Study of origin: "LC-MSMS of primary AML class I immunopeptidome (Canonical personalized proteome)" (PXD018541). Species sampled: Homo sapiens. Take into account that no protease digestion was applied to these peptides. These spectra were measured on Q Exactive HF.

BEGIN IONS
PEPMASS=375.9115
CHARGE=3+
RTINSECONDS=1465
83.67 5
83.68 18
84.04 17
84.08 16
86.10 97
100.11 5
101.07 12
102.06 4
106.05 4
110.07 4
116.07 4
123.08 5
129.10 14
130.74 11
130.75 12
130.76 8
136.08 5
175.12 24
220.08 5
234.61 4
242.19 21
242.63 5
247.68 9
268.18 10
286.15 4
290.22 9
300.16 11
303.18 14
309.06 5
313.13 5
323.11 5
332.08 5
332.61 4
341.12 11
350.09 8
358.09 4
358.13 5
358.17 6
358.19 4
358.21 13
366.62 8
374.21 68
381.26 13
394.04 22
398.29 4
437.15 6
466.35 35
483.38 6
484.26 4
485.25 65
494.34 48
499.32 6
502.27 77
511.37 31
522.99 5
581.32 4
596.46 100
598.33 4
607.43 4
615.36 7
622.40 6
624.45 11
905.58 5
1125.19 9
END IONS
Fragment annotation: imm(Q-NH3) 84.04 | imm(K-NH3) 84.08 | imm(L/I) 86.10 | imm(Q) 101.07 | y1+ 175.12 | b4-NH3++ 247.68 | b2-NH3+ 268.18 | y2-NH3+ 286.15 | y2+ 303.18 | y3+ 374.21 | b3-NH3+ 381.26 | b3+ 398.29 | a4+ 483.38 | y4-H2O+ 484.26 | y4-NH3+ 485.25 | b4-NH3+ 494.34 | y8++ 499.32 | y4+ 502.27 | b4+ 511.37 | a5+ 596.46 | y5-NH3+ 598.33 | b5-NH3+ 607.43 | y5+ 615.36 | b5+ 624.45
Matches: {"KRILIQAQR": "firm"}
Chemical formula: C49H92N18O12 | Calculated mass: 1124.7142 Da | Cleavages seen: 7 of 8 | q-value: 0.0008 | Source protein: Signal transducer and activator of transcription 2 (STAT2, P52630) | Position in protein: 116-124 | Organism: Homo sapiens